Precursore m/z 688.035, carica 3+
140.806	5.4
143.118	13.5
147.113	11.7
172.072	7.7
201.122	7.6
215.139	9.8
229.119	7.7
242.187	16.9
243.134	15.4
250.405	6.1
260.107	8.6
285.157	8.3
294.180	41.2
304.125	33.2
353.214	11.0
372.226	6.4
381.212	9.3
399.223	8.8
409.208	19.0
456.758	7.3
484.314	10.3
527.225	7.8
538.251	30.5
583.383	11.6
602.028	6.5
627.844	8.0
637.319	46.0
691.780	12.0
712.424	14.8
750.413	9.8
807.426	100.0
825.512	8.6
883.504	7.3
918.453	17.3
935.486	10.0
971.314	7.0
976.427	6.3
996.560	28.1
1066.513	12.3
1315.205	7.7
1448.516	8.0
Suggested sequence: LKLEVELGNMQGLVEDFK, probability 99%
PTMs: none | Calculated mass: 2061.0816 Da | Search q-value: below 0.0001 | Neutral mass: 2061.083 Da | Order taken from the database: L1-K2, L3-E4, G8-N9, G12-L13
Assigned peaks:
147.113	y1
294.180	y2
409.208	y3
538.251	y4
637.319	y5
807.426	y7
935.486	y8
1066.513	y9
242.187	b2
484.314	b4
583.383	b5
712.424	b6
825.512	b7
918.453	y8-NH3
172.072	internal-GN
201.122	internal-EV-CO
215.139	internal-LE-CO
229.119	internal-EV
243.134	internal-LE
260.107	internal-MQ
285.157	internal-LGN
399.223	internal-VELG

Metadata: organism=Bos taurus. Conditions of this sample: material: anterior pituitary; treatment: high plane of nutrition; time: 21 weeks of age. Cleaved with trypsin. The spectra come from Q Exactive HF, and fragmentation was by HCD.